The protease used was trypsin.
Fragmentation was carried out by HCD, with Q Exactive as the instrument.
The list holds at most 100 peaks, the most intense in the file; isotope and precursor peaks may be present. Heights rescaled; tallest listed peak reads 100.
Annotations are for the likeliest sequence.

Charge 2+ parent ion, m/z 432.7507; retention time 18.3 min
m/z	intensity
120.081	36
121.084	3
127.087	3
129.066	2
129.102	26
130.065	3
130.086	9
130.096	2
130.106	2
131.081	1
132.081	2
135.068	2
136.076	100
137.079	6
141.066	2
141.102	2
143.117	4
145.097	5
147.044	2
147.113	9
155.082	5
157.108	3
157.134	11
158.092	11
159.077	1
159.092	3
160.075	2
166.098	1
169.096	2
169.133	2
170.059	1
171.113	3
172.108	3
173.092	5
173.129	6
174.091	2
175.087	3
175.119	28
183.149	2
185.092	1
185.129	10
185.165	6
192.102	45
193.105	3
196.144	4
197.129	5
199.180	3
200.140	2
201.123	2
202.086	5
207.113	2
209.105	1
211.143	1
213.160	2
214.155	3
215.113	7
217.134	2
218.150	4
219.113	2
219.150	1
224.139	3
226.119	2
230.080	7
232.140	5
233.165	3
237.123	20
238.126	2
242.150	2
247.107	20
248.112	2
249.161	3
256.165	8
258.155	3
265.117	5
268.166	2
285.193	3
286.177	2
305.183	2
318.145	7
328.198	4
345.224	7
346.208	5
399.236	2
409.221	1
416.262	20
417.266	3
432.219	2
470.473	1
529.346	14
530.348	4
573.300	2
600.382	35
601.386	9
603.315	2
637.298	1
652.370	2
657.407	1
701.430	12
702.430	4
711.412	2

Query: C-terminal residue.
It is arginine (R).

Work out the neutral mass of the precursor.
The value is 863.487 Da, the product of (m/z − 1.00728) and 2.

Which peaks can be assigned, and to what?
175.119 [y1] | 232.140 [y2] | 345.224 [y3] | 529.346 [y5] | 600.382 [y6] | 701.430 [y7] | 265.117 [b2] | 157.108 [y1-H2O] | 158.092 [y1-NH3] | 215.113 [y2-NH3] | 328.198 [y3-NH3] | 247.107 [b2-H2O] | 318.145 [b3-H2O] | 237.123 [a2] | 143.117 [int. LG-CO] | 145.097 [int. TA-CO] | 155.082 [int. TA-H2O] | 157.134 [int. AL-CO] | 171.113 [int. LG] | 173.092 [int. TA] | 185.129 [int. AL] | 256.165 [int. AAL] | 136.076 [immonium Y] | 137.079 [immonium Y isotope] | 238.126 [a2 isotope] | 248.112 [b2-H2O isotope] | 530.348 [y5 isotope] | 601.386 [y6 isotope] | 702.430 [y7 isotope]

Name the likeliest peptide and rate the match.
1) YTAALLGR [strong, 85%]
2) YTALALGR [very weak, 15%]
The order of two neighbouring residues is in doubt.

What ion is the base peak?
The peak at m/z 136.076 is the ion immonium Y, which here means the immonium ion of tyrosine.

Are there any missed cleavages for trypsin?
None.

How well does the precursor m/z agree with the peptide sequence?
Compared with the calculated m/z (432.7505), the error amounts to +0.4 ppm.